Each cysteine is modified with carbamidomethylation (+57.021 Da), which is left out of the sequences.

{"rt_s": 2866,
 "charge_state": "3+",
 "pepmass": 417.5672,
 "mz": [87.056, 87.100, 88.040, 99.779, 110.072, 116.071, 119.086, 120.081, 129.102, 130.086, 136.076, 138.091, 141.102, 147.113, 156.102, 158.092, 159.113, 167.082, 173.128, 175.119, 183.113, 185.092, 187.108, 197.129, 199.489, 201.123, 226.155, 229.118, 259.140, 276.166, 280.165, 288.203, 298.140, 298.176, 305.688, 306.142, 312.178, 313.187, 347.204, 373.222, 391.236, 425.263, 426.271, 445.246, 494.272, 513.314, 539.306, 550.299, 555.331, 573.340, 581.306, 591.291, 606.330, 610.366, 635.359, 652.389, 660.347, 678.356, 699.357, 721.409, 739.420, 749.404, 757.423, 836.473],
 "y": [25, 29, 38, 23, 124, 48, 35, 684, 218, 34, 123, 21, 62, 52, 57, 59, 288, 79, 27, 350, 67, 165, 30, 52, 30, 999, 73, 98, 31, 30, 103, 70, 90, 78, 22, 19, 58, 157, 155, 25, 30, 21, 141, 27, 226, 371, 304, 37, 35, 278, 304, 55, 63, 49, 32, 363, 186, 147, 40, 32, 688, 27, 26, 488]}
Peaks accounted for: 175.119 (y1 +R), 276.166 (y2 +T), 347.204 (y3 +A), 494.272 (y4 +F), 581.306 (y5 +S), 678.356 (y6 +P), 226.155 (b2 +KP), 313.187 (b3 +S), 426.271 (b4 +L), 573.340 (b5 +F), 757.423 (b7 +PS), 158.092 (y1-NH3), 259.140 (y2-NH3), 660.347 (y6-H2O), 555.331 (b5-H2O), 739.420 (b7-H2O), 167.082 (internal PS-H2O), 173.128 (internal SL-CO), 183.113 (internal SL-H2O), 185.092 (internal PS), 201.123 (internal SL), 280.165 (internal PSL-H2O), 298.176 (internal PSL), 306.142 (internal SFA), 445.246 (internal PSLF), 120.081 (imm F)
Possible sequences: {"KPSLFPSFATR": 0.99}
Error: -1.7 ppm | Matched intensity: 59% | Cleavages seen: 9 of 10 | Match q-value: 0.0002 | Precursor neutral mass: 1249.680 Da

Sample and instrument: Sampled organism(s): Schistosoma mansoni. The sample: material: esophageal fragment; time: adult, 45 days after mouse infection. Digestion protease: trypsin.